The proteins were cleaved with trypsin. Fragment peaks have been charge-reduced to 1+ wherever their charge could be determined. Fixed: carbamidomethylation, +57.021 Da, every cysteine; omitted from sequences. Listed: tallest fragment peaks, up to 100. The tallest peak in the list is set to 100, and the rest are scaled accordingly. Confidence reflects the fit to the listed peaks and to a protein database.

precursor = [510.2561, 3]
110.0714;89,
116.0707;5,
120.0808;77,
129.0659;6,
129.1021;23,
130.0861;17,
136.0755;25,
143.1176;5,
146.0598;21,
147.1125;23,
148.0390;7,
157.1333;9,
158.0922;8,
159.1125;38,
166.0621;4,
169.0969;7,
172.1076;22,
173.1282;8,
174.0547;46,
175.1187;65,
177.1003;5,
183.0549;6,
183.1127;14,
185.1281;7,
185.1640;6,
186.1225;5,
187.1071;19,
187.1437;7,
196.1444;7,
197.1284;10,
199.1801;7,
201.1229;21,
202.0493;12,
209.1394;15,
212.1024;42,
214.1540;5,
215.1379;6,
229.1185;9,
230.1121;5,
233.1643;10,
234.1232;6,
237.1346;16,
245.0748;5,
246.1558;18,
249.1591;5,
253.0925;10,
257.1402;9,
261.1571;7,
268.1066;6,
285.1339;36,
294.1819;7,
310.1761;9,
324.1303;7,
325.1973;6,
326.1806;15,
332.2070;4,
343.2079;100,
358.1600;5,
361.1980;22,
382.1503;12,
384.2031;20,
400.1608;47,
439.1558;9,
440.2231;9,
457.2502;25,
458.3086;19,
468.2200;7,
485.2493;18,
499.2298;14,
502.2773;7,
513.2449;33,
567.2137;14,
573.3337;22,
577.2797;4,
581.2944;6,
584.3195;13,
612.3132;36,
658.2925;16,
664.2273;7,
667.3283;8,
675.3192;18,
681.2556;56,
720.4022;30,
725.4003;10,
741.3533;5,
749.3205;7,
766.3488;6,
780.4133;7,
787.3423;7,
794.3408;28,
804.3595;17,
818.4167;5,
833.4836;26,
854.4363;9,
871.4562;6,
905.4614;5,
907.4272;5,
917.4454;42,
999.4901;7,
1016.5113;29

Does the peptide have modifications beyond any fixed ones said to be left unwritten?
Yes. Modification list: dioxidation on W8.

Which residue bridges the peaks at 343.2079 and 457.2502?
Observed difference: 114.0423. Matching residue: asparagine (N). Residue mass: 114.0429.

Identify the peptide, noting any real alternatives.
LDFHVLEW[Dioxidation]NPAR - 0.90

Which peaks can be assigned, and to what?
- 110.0714: Imm-H
- 120.0808: Imm-F
- 158.0922: y1-17
- 169.0969: int. PA
- 172.1076: y3^2
- 175.1187: y1
- 201.1229: a2
- 209.1394: int. HV-28
- 212.1024: int. NP
- 229.1185: b2
- 237.1346: int. HV
- 246.1558: y2
- 257.1402: int. FH-28
- 285.1339: int. FH
- 325.1973: y3-18
- 326.1806: y3-17
- 343.2079: y3
- 384.2031: int. FHV
- 400.1608: int. DFH
- 440.2231: y4-17
- 457.2502: y4
- 485.2493: a4
- 499.2298: int. DFHV
- 513.2449: b4
- 584.3195: a5
- 612.3132: b5
- 658.2925: y5-17
- 675.3192: y5
- 725.4003: b6
- 787.3423: y6-17
- 804.3595: y6
- 854.4363: b7
- 917.4454: y7
- 999.4901: y8-17
- 1016.5113: y8

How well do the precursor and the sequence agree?
Theoretical m/z 510.2563; mass error -0.4 ppm.

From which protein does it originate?
SFRICE_002781 (LOC118262911, A0A2H1WBC0, Spodoptera frugiperda), residues 128 to 139 (shared; other genes: 1).

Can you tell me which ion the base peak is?
Identity of m/z 343.2079: y3 - the last 3 residues (PAR), charge 1+.